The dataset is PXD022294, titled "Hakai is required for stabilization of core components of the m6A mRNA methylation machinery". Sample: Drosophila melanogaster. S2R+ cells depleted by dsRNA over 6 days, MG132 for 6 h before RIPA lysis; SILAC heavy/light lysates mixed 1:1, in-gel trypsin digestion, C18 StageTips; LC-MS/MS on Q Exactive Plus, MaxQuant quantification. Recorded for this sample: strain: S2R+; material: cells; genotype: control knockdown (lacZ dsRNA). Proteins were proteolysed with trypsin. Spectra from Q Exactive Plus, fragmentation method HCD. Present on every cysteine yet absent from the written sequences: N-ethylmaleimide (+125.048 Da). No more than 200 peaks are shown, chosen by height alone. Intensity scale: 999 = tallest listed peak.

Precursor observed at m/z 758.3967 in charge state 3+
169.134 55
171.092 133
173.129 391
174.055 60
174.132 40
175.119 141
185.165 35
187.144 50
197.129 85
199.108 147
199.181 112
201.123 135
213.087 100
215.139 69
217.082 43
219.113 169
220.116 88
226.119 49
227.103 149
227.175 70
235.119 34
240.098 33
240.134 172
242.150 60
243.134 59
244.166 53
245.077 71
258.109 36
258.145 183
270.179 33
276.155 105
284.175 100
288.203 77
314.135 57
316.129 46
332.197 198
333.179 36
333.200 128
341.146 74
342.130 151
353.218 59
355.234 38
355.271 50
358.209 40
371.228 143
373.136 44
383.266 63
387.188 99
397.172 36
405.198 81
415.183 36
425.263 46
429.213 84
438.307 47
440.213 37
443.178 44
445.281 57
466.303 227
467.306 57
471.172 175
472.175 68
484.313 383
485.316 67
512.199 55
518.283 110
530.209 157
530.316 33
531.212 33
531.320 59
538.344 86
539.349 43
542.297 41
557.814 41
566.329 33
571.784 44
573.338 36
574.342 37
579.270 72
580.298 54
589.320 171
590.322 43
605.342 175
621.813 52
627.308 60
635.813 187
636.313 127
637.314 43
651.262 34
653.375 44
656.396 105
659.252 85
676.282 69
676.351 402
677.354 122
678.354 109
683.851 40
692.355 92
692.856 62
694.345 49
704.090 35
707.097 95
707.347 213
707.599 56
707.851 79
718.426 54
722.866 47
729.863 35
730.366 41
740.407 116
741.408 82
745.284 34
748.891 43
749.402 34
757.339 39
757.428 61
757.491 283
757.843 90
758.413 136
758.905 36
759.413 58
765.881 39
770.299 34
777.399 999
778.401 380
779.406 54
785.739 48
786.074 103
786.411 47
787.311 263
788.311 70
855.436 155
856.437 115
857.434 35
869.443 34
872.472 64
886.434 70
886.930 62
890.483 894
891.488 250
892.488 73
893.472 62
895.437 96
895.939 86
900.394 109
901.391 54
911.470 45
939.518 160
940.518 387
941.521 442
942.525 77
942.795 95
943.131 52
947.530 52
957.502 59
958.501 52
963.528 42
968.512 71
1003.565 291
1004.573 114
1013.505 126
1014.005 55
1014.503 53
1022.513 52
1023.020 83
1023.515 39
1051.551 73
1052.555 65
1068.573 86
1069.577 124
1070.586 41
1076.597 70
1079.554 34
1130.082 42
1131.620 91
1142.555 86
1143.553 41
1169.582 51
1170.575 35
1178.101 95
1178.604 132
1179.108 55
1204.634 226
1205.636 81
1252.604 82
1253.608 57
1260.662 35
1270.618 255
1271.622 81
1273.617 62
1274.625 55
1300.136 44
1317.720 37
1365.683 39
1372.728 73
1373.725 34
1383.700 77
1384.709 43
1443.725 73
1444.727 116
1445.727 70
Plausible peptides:
- EKLLPDTTDEQLLTSALEEK (confident, 99%)
PTMs: none | Precursor error: -0.1 ppm | Bond coverage: 13 of 19 | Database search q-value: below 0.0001 | From protein: 205 kDa microtubule-associated protein (Map205, P23226) | Protein positions: 714-733 | Residues the ladder does not order: E1-K2, P5-D9, E19-K20
Identified fragments:
187.144: internal LT-CO
197.129: internal LT-H2O
199.181: internal LL-CO
213.087: internal PD
215.139: internal LT
217.082: internal DT
227.175: internal LL
240.098: internal EQ-H2O
240.134: b2-H2O
242.150: internal QL
243.134: internal LE
245.077: internal DE
258.109: internal EQ
258.145: b2
276.155: y2
314.135: internal PDT
353.218: b3-H2O
355.234: internal QLL
355.271: internal KLL
371.228: b3
373.136: internal DEQ
387.188: y3-H2O
405.198: y3
415.183: internal PDTT
466.303: b4-H2O
467.306: b4-H2O+i
484.313: b4
485.316: b4+i
518.283: y4
530.209: internal PDTTD
531.212: internal PDTTD+i
571.784: b10^2
589.320: y5
590.322: y5+i
635.813: b11^2
636.313: b11^2+i
659.252: internal PDTTDE
676.351: y6
677.354: y6+i
678.354: y6+2i
692.355: b12^2
692.856: b12^2+i
729.863: y13-H2O^2
730.366: y13-NH3^2
748.891: b13^2
777.399: y7
778.401: y7+i
779.406: y7+2i
869.443: b16-H2O^2
872.472: y8-H2O
886.434: y16-H2O^2
886.930: y16-H2O^2+i
890.483: y8
891.488: y8+i
892.488: y8+2i
895.437: y16^2
895.939: y16^2+i
1003.565: y9
1004.573: y9+i
1013.505: b9
1014.503: b9+i
1131.620: y10
1142.555: b10
1143.553: b10+i
1252.604: b11-H2O
1253.608: b11-H2O+i
1260.662: y11
1270.618: b11
1271.622: b11+i
1365.683: b12-H2O
1383.700: b12
1384.709: b12+i